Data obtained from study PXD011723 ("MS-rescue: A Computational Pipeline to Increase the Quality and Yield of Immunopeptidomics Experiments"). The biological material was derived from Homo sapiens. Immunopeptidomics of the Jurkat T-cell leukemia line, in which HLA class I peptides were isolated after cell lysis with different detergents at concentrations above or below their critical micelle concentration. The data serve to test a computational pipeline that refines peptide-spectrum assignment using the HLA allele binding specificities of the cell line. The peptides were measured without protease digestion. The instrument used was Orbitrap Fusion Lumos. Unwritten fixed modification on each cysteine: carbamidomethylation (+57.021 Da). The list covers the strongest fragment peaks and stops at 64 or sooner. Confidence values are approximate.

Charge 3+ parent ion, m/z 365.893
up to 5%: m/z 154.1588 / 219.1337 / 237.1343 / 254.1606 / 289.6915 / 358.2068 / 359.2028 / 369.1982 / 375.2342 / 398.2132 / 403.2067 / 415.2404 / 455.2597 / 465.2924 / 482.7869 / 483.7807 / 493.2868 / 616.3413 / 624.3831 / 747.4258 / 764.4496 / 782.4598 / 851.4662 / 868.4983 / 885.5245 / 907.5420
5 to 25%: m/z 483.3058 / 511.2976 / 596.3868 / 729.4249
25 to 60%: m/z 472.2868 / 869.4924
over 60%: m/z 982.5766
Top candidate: LPRGSIPRSL
Confidence in the match: 0.99
PTMs: none | Elemental formula: C48H86N16O13 | Monoisotopic mass: 1094.6560 Da | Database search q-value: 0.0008 | Species: Homo sapiens | Observed mass: 1094.657 Da
Marked peaks: [(219.1337, "y2"), (375.2342, "y3"), (472.2868, "y4"), (729.4249, "y7"), (885.5245, "y8"), (982.5766, "y9"), (511.2976, "b5"), (624.3831, "b6"), (482.7869, "b9(2+)"), (358.2068, "y3-NH3"), (455.2597, "y4-NH3"), (868.4983, "y8-NH3"), (493.2868, "b5-H2O"), (483.3058, "a5"), (596.3868, "a6"), (254.1606, "int PR"), (398.2132, "int PRGS")]